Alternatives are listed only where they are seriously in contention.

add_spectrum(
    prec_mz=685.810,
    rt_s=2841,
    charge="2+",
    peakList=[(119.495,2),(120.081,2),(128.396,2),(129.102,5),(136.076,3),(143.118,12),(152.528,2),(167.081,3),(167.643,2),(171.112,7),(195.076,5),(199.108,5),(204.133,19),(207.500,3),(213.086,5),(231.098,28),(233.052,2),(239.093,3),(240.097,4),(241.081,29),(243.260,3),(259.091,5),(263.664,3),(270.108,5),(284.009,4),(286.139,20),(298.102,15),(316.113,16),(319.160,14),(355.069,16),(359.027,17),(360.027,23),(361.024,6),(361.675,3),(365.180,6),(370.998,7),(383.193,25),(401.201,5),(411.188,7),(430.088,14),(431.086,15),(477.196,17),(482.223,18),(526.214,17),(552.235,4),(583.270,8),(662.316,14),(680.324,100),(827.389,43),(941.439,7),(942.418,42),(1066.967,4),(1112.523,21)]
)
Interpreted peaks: 204.133 y2 | 319.160 y3 | 482.223 y4 | 583.270 y5 | 680.324 y6 | 827.389 y7 | 942.418 y8 | 1112.523 y10 | 259.091 b2 | 316.113 b3 | 129.102 y1-H2O | 662.316 y6-H2O | 241.081 b2-H2O | 298.102 b3-H2O | 411.188 b4-H2O | 526.214 b5-H2O | 231.098 a2 | 143.118 internal-GL-CO | 171.112 internal-GL | 199.108 internal-PT | 286.139 internal-GLN[Deamidated] | 477.196 internal-PTYD | 120.081 imm F | 136.076 imm Y
What it could be:
* EEGLN[Deamidated]FPTYDGK, 0.99
Molecular formula: C61H87N13O23
Monoisotopic mass: 1369.6038 Da
Intensity explained: 70%
Bond coverage: 9 of 11
Protein match: Calsequestrin-2 (CASQ2, O14958)
Position in protein: 20-31
Organism: Homo sapiens
Stretches of unproven order: G11-K12

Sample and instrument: Biological source: Homo sapiens. Peptide fragmentation: HCD.